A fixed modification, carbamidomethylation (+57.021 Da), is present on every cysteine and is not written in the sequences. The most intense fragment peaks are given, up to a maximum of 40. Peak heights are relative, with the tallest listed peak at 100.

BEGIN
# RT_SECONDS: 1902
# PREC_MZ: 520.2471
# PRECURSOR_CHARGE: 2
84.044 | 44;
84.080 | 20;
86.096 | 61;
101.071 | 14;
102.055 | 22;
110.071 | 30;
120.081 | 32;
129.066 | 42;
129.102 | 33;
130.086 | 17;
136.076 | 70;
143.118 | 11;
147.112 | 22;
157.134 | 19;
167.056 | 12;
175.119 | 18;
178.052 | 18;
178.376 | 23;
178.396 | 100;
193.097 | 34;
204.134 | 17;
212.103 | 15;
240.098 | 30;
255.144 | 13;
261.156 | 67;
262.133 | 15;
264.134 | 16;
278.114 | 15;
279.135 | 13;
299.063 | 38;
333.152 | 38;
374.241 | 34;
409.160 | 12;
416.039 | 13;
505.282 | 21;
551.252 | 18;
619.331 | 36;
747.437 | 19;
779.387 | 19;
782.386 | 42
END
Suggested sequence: EQYNMLGGK
Confidence: 99%
Mods: none; Elemental formula: C44H70N12O15S; Calculated mass: 1038.4804 Da; Explained intensity: 48%; Cleavages seen: 7 of 8; Neutral mass: 1038.480 Da; Residues whose order the peaks leave open: E1-Q2
Assigned peaks: immonium E-H2O 84.044, immonium K-NH3 84.080, immonium L/I 86.096, immonium Q 101.071, a1 102.055, y1-H2O 129.102, y1-NH3 130.086, immonium Y 136.076, y1 147.112, y2 204.134, b2-H2O 240.098, y3 261.156, y4 374.241, y5 505.282, y6 619.331, y7 782.386

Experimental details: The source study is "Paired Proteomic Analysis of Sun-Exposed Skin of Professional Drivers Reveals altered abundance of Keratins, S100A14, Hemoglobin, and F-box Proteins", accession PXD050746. Sample from Homo sapiens. Recorded for this sample: material: facial skin (microdermabrasion sample). Proteins were proteolysed with trypsin. Mass spectrometer Orbitrap Fusion Lumos, fragmentation HCD.